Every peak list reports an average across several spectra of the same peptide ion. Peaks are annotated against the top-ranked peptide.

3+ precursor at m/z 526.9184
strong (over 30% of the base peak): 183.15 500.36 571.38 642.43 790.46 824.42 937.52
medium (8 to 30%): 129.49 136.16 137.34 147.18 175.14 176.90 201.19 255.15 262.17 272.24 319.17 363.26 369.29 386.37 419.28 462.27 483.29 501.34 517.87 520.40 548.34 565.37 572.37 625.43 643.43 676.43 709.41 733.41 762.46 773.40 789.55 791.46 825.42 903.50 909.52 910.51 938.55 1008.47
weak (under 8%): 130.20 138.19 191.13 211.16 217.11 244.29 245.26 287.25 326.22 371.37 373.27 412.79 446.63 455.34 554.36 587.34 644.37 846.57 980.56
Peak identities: 175.14 is y1, 272.24 is y2, 287.25 is b2-NH3, 369.29 is y3-NH3, 386.37 is y3, 419.28 is b3, 483.29 is y4-NH3, 500.36 is y4, 501.34 is y4 isotope, 548.34 is b4, 554.36 is y5-NH3, 571.38 is y5, 572.37 is y5 isotope, 625.43 is y6-NH3, 642.43 is y6, 643.43 is y6 isotope, 676.43 is b5, 733.41 is b6, 789.55 is y7, 790.46 is b7, 791.46 is b7 isotope, 846.57 is y8, 903.50 is y9, 937.52 is b8, 938.55 is b8 isotope, 1008.47 is b9
What it could be: {"FRDEQGGFAANNPR": 0.99}
Elemental formula: C67H99N23O22
Protein match: Alpha-terpineol synthase, chloroplastic (TPS26, A0A1D6LTV0)
Protein positions: 206-219
Protein's organism: Zea mays
Order not shown by the fragments: F1-D3

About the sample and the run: Derived from Zea mays. Fragmentation was done with HCD. Fragment m/z values are accurate only to about 0.5.